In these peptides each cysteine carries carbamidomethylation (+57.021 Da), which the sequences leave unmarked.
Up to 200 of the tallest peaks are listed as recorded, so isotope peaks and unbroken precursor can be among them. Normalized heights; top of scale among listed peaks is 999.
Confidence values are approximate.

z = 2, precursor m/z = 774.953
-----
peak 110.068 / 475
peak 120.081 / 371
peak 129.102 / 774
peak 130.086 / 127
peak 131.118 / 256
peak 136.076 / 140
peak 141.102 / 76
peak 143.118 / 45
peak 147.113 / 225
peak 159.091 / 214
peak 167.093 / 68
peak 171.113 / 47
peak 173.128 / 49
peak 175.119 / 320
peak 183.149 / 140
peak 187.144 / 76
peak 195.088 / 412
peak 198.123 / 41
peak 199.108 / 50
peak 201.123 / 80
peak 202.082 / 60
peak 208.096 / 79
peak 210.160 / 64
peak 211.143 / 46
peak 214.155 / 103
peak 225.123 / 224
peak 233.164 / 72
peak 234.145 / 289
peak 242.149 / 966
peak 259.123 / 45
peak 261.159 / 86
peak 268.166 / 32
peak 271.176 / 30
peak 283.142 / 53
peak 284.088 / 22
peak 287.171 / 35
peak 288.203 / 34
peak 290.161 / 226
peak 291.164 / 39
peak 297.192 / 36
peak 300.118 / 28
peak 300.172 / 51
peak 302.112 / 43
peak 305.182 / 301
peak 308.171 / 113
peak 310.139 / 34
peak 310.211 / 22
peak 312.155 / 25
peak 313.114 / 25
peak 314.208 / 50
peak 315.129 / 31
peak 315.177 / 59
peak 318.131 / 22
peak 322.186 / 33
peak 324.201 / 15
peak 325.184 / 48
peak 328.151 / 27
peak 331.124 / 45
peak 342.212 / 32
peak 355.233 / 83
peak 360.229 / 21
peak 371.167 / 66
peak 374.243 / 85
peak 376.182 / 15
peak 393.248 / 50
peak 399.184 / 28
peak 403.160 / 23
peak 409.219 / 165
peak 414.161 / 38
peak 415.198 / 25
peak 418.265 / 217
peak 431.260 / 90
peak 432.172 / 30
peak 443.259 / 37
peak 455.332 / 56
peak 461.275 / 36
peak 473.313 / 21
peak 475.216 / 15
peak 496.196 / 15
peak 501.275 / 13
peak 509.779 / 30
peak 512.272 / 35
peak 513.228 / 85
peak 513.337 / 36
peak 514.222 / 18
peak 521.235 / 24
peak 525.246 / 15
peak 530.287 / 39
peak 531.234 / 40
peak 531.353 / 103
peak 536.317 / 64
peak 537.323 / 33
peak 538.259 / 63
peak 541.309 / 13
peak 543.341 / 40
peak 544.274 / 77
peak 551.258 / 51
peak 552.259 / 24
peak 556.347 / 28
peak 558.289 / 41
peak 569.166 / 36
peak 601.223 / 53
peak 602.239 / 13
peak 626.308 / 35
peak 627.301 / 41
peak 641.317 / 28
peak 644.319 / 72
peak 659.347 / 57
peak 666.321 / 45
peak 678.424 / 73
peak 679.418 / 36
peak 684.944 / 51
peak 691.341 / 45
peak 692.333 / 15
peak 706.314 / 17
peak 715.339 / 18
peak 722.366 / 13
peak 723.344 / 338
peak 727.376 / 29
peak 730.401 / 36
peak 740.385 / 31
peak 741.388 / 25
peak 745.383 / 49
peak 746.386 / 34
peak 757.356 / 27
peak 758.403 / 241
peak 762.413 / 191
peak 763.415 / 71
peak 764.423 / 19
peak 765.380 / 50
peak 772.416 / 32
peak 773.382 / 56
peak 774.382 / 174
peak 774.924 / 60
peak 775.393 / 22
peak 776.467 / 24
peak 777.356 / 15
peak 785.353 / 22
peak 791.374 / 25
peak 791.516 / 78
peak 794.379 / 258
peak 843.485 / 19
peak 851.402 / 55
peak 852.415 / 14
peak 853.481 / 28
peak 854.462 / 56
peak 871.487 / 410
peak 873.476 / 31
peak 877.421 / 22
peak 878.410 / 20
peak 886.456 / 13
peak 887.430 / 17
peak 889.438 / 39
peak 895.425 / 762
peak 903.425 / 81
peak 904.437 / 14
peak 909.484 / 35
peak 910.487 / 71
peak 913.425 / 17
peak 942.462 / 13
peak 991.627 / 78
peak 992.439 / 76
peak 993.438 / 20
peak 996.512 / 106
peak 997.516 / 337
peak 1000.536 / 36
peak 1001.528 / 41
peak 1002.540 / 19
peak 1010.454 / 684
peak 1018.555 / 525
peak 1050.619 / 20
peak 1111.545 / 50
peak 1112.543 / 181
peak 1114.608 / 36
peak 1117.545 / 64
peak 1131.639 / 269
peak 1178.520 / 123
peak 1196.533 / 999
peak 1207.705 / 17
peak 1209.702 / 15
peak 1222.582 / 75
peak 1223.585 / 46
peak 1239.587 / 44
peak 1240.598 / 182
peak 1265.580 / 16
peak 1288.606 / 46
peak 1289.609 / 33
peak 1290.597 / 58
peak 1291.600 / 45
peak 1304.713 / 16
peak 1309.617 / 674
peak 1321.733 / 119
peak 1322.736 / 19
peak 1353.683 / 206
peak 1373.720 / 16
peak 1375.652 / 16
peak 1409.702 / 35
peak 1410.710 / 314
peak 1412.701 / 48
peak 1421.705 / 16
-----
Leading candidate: KVNSETVLFIIASK, probability 99%
Mods: none
Theoretical neutral mass: 1547.8923 Da
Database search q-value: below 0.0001
Taxon: Schistosoma mansoni
Order not shown by the fragments: K1-V2, S4-E5, T6-V7
Assignments:
- y1, 147.113
- y2, 234.145
- y3, 305.182
- y4, 418.265
- y5, 531.353
- y6, 678.424
- y9, 991.627
- y12, 1321.733
- b3, 342.212
- b5, 558.289
- b7, 758.403
- b8, 871.487
- b9, 1018.555
- b9²⁺, 509.779
- b10, 1131.639
- y1-H2O, 129.102
- y1-NH3, 130.086
- y3-H2O, 287.171
- y5-H2O, 513.337
- y12-NH3, 1304.713
- b2-H2O, 210.160
- b2-NH3, 211.143
- b3-H2O, 324.201
- b3-NH3, 325.184
- b7-H2O, 740.385
- b8-H2O, 853.481
- b8-NH3, 854.462
- b9-H2O, 1000.536
- b9-NH3, 1001.528
- b10-NH3, 1114.608
- internal-SET-H2O, 300.118
- internal-NSE-H2O, 313.114
- internal-TVL, 314.208
- internal-SET, 318.131
- internal-NSE, 331.124
- internal-VLF, 360.229
- internal-LFI, 374.243
- internal-NSET, 432.172
- internal-TVLF, 461.275
- internal-VLFI, 473.313
- imm. F, 120.081
- b7-H2O isotope, 741.388
- b9-NH3 isotope, 1002.540
- y12 isotope, 1322.736
Another precursor seems to contribute: LQIWDTAGQESFR [z=2] - y1 175.119, b2 242.149, y2 322.186, b3 355.233, y3 409.219, y4 538.259, b4 541.309, y5 666.321, y6 723.344, y7 794.379, y8 895.425, y9 1010.454, y10 1196.533, y11 1309.617

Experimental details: Organism: Schistosoma mansoni. Sample details: material: male posterior third (back end); time: adult, 45 days after mouse infection; sex: male. Protease used: trypsin.